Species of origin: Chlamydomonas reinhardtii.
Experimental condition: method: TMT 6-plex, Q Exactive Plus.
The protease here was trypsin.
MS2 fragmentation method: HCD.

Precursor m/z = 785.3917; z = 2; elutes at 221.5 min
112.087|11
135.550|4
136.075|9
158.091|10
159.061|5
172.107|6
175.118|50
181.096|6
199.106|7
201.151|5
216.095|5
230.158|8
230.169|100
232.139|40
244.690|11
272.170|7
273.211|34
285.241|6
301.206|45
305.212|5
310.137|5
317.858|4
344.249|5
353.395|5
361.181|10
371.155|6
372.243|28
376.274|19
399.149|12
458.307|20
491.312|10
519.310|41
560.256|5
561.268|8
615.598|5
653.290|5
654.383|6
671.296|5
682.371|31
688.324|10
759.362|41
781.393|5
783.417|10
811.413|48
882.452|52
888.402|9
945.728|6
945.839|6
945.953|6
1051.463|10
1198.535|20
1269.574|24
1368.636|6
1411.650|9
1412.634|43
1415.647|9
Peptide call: (+229.16)-AAFYEAPTEEGR
Match probability: 99%
Theoretical neutral mass: 1568.7674 Da | Share of listed intensity explained: 73% | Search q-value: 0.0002 | Residues the ladder does not order: P7-E9
Peak annotations: y1+ 175.118; y2+ 232.139; y3+ 361.181; y6+ 688.324; y7+ 759.362; y8+ 888.402; y9+ 1051.463; y10+ 1198.535; y11+ 1269.574; b1+ 301.206; b2+ 372.243; b3+ 519.310; b4+ 682.371; b5+ 811.413; b6+ 882.452; y1-NH3+ 158.091; y6-NH3+ 671.296; a1+ 273.211; a2+ 344.249; a3+ 491.312; a4+ 654.383; a5+ 783.417; PT-H2O internal 181.096; PT internal 199.106; immonium R-NH3 112.087; immonium Y 136.075; tag ion 230.169